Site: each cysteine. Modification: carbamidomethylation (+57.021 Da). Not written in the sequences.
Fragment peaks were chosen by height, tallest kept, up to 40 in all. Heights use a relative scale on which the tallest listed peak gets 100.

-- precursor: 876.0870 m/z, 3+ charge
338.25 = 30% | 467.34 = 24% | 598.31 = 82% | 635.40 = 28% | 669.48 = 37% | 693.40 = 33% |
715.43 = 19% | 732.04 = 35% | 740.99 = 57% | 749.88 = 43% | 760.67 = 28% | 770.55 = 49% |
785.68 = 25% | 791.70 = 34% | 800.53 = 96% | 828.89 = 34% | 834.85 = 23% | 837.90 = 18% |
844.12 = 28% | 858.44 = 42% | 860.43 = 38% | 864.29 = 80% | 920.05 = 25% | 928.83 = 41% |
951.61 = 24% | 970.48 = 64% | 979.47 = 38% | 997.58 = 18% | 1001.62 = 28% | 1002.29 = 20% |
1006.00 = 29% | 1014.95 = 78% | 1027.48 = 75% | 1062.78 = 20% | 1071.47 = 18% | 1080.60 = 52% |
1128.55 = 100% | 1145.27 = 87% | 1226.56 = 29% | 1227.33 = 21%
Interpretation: SATRPTTPANDDGTITGVTTAMEYR
P(correct): 0.99
Mods: none
Theoretical neutral mass: 2625.2341 Da
Precursor error: +1.9 ppm
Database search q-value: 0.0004
Measured neutral mass: 2625.239 Da
Peptide ends: one end was not made by the enzyme
Order not shown by the fragments: S1-T7, P8-N10, D11-T14, V18-T19
Fragment matches:
1128.55 y10
800.53 b16(2+)
1145.27 b23(2+)
598.31 y4
1014.95 b21(2+)
1027.48 y9
970.48 y8
740.99 b15-H2O(2+)
1080.60 b22(2+)
770.55 y6
749.88 b15(2+)
928.83 b19(2+)
979.47 b20(2+)
669.48 y5
828.89 b17(2+)
693.40 b14(2+)
338.25 y2
1006.00 b21-H2O(2+)
1226.56 b24(2+)
920.05 b19-H2O(2+)
467.34 y3
715.43 b7
997.58 b10
1071.47 b22-H2O(2+)

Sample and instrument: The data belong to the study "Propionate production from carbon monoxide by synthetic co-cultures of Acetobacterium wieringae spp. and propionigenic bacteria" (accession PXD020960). The study's record names Acetobacterium wieringae and Anaerotignum neopropionicum DSM 3847. Experimental condition: strain: Acetobacterium wieringae strain JM + Anaerotignum neopropionicum DSM 3847; material: cell pellet; treatment: carbon monoxide with 20 mM acetate; medium: basal medium with 1 mM formate, 0.1 g/L yeast extract, 20 mM acetate, CO/N2/CO2 (50:30:20) headspace; time: day 15; extract: SDS lysate, in-gel trypsin digest; fraction: gel slice 1. The proteins had been digested by trypsin. Note that the data were acquired on LTQ Orbitrap with CID fragmentation. MS2 resolution: low (0.5 m/z tolerance).